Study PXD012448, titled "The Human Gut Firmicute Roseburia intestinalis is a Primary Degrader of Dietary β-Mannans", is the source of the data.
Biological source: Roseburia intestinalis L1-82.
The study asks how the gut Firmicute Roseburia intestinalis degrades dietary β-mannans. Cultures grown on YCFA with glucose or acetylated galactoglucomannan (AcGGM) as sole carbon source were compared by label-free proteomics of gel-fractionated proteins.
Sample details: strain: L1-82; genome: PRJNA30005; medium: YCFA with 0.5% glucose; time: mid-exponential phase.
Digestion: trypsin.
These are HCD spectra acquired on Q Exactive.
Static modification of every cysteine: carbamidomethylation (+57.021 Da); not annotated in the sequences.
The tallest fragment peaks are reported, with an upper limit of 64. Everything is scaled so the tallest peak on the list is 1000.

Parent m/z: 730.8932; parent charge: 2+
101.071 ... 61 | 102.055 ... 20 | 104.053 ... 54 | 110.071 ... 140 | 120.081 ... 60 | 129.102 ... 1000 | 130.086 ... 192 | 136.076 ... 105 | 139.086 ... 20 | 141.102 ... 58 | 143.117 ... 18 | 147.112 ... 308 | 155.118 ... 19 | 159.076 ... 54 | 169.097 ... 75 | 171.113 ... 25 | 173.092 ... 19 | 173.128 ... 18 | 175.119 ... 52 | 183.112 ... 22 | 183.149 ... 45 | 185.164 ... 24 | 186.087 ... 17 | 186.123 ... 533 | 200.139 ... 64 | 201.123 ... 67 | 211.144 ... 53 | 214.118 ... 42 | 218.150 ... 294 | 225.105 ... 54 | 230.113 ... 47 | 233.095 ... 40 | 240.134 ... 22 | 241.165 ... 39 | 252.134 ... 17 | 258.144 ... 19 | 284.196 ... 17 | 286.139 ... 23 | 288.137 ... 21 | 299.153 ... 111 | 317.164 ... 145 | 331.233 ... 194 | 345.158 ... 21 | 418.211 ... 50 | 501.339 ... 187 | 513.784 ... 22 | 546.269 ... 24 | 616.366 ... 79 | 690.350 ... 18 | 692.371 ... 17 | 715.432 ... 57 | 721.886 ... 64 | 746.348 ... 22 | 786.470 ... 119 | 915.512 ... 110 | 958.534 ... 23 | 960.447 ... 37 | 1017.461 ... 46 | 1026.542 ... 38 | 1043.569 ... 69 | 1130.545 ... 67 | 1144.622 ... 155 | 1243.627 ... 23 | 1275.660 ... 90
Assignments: 147.112: y1 +K, 218.150: y2 +A, 331.233: y3 +L, 501.339: y5 +GI, 616.366: y6 +D, 715.432: y7 +V, 786.470: y8 +A, 915.512: y9 +E, 1043.569: y10 +Q, 1144.622: y11 +T, 1275.660: y12 +M, 186.123: b2 +GK, 317.164: b3 +M, 418.211: b4 +T, 546.269: b5 +Q, 746.348: b7 +EA, 960.447: b9 +VD, 1017.461: b10 +G, 1130.545: b11 +I, 1243.627: b12 +L, 129.102: y1-H2O, 130.086: y1-NH3, 200.139: y2-H2O, 201.123: y2-NH3, 1026.542: y10-NH3, 169.097: b2-NH3, 299.153: b3-H2O, 721.886: parent-H2O++, 143.117: AV-CO internal, 171.113: AV internal, 230.113: TQ internal, 233.095: MT internal, 284.196: GIL internal, 286.139: AVD internal, 101.071: imm. Q, 102.055: imm. E, 104.053: imm. M
Suggested sequence: GKMTQEAVDGILAK
ID confidence: 99%
Not ruled out: nothing close
Mods: none | Chemical formula: C62H109N17O21S | Precursor error: +0.9 ppm | Intensity explained: 82% | Cleavages seen: 12 of 13 | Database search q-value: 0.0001 | Order not fixed by the main ion series: G1-K2